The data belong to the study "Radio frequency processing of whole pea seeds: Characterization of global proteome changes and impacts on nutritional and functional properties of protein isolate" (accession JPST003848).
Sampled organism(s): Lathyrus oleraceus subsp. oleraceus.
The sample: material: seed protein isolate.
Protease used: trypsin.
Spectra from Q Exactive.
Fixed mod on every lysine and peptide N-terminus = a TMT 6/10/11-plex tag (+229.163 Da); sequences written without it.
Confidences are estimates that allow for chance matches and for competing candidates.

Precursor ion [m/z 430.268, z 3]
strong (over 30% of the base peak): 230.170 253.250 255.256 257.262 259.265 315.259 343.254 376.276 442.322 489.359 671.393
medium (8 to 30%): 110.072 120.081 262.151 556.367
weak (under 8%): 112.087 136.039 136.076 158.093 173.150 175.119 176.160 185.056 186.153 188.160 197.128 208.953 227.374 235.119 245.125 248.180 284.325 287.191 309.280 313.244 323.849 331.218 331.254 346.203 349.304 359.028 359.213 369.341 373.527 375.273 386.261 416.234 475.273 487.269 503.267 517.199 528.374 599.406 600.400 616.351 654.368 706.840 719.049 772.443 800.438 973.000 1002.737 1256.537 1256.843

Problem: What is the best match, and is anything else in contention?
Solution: IVNDELK
Match confidence: confident

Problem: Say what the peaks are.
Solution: 230.170: intact tag, 315.259: a1, 343.254: b1, 376.276: y1, 442.322: b2, 489.359: y2, 528.374: a3, 556.367: b3, 654.368: b4-NH3, 671.393: b4, 772.443: a5, 800.438: b5